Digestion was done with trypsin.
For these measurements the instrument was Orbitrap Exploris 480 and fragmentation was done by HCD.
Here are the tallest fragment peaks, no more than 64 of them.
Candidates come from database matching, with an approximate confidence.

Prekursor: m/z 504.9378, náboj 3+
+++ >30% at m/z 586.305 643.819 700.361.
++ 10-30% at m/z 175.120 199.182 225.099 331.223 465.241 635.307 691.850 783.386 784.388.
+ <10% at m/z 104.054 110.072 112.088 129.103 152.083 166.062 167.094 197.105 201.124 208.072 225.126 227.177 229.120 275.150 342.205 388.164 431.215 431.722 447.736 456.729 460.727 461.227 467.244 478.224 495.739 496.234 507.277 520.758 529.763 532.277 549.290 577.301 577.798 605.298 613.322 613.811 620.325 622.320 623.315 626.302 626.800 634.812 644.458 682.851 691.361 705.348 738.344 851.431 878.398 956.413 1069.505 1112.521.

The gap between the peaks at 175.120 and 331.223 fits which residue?
Gap of 156.103 observed, consistent with residue mass 156.101 for arginine (R).

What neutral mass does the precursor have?
Neutral mass = 3 × (m/z − 1.00728) = 1511.792 Da.

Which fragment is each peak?
* 175.120 = y1 +R
* 331.223 = y2 +R
* 549.290 = y3 +W(+31.99)
* 275.150 = y3²⁺
* 465.241 = y6²⁺ +HKD
* 529.763 = y7²⁺ +E
* 586.305 = y8²⁺ +L
* 643.819 = y9²⁺ +D
* 700.361 = y10²⁺ +L
* 467.244 = y10³⁺
* 227.177 = b2 +IL
* 342.205 = b3 +D
* 456.729 = y6-NH3²⁺
* 520.758 = y7-H2O²⁺
* 577.301 = y8-H2O²⁺
* 577.798 = y8-NH3²⁺
* 634.812 = y9-H2O²⁺
* 635.307 = y9-NH3²⁺
* 691.361 = y10-H2O²⁺
* 691.850 = y10-NH3²⁺
* 199.182 = a2
* 201.124 = int(LD-CO)
* 229.120 = int(LD)
* 110.072 = imm. H
* 112.088 = imm. R-NH3

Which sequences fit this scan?
ILDLEHKDW(+31.99)RR
ID confidence: high, 90%
Other contenders: none